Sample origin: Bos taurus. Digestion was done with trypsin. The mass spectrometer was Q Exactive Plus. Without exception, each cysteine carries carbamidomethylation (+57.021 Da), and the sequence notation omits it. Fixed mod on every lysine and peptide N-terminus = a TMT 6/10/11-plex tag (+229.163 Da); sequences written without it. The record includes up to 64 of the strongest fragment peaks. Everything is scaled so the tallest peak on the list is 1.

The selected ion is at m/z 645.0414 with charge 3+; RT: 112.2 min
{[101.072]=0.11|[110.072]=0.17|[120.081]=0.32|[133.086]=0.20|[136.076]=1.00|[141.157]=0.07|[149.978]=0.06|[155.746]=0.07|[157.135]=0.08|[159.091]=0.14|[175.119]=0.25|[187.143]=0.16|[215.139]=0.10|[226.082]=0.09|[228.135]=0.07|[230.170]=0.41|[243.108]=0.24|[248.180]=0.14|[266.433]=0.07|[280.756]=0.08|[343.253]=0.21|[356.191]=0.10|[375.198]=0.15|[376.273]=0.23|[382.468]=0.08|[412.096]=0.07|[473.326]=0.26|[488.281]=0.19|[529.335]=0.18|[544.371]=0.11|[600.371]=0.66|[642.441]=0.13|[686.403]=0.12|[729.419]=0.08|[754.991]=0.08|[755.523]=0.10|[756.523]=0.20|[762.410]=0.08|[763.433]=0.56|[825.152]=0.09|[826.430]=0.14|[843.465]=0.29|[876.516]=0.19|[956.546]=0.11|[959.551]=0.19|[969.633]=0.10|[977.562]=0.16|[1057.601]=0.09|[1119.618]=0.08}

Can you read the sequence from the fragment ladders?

At charge 3+, a precursor m/z of 645.0414 gives a neutral mass of 1932.102 Da.

y series, C-terminal end first, starting from the mass of water plus a proton (19.018):
y1 175.119: +156.101 = R
y3 375.198: +200.079 = perhaps A + E (order unknown)
y4 488.281: +113.083 = L/I
y6 729.419: +241.138 = perhaps L/I + Q (order unknown)
y7 843.465: +114.046 = N
y8 956.546: +113.081 = L/I
y9 1057.601: +101.055 = T
Difference between MH+ and the last y ion: 875.51 = a gap that this step does not resolve

b ladder, read from the N-terminal end, beginning with a proton (1.007):
b1 343.253: +342.246 = L/I with the terminal +229.16
b2 529.335: +186.082 = W
b3 600.371: +71.036 = A
b4 763.433: +163.062 = Y
b5 876.516: +113.083 = L/I
b6 977.562: +101.046 = T

Reading, N- to C-terminus: LWAYLTLN[gap 241.138]L[gap 200.079]R (unresolved stretches are given as masses). L = Leu or Ile.

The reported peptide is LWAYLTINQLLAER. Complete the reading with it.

Gap 241.138 -> QL (241.143)
Gap 200.079 -> AE (200.080)
Its calculated mass is 1932.104 Da, and the precursor gives 1932.102.

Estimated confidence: near certain
Identified fragments: imm(Q) = 101.072; imm(Y) = 136.076; imm(W) = 159.091; y1 = 175.119; int LT-CO = 187.143; int LT = 215.139; int IN = 228.135; tag ion = 230.170; int NQ = 243.108; b1 = 343.253; int INQ = 356.191; y3 = 375.198; y4 = 488.281; b2 = 529.335; b3 = 600.371; y6 = 729.419; b4 = 763.433; y7 = 843.465; b5 = 876.516; y8 = 956.546; b6-H2O = 959.551; b6 = 977.562; y9 = 1057.601